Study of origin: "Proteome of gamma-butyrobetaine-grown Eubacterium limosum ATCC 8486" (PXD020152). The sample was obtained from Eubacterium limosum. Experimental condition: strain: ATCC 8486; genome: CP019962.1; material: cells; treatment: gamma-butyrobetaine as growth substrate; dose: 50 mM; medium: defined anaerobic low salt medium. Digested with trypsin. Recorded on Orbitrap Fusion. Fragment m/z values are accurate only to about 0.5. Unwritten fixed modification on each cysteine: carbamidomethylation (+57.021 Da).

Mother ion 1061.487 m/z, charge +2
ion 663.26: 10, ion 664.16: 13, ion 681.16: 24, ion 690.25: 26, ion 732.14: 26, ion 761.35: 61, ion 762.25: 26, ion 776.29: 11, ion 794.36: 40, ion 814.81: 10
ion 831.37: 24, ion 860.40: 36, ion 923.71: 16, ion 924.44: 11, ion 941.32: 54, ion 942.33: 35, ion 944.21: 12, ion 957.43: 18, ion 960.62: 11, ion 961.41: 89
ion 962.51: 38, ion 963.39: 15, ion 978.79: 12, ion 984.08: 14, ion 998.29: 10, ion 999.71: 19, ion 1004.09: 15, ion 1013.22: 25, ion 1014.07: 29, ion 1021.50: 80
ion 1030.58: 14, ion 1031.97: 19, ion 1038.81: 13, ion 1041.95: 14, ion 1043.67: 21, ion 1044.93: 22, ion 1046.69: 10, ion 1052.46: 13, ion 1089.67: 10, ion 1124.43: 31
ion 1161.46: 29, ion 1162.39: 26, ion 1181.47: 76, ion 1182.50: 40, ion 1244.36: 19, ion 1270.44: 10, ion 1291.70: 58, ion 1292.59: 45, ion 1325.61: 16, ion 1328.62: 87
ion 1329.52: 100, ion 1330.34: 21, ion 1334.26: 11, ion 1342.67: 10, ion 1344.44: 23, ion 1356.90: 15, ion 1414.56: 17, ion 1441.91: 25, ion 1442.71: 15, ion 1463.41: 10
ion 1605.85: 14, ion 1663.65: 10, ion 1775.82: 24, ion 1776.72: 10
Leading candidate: SDAEDYIFGYTVAN(+0.98)DITAR (prob. 90%)
Backbone bonds with an ion: 10 of 18
Identified fragments: y(6) = 690.25 | y(7) = 761.35 | y(8) = 860.40 | y(9) = 961.41 | y(10) = 1124.43 | y(11) = 1181.47 | y(12) = 1328.62 | y(13) = 1441.91 | y(17)^2+ = 960.62 | b(6) = 681.16 | b(7) = 794.36 | b(8) = 941.32 | b(9) = 998.29 | b(10) = 1161.46 | b(16) = 1775.82 | b(6)-18 = 663.26 | b(7)-18 = 776.29 | b(11)-18 = 1244.36 | b(13)-18 = 1414.56 | prec-18^2+ = 1052.46 | y(7) 13C = 762.25 | b(8) 13C = 942.33 | y(9) 13C = 962.51 | b(10) 13C = 1162.39 | y(11) 13C = 1182.50 | b(16) 13C = 1776.72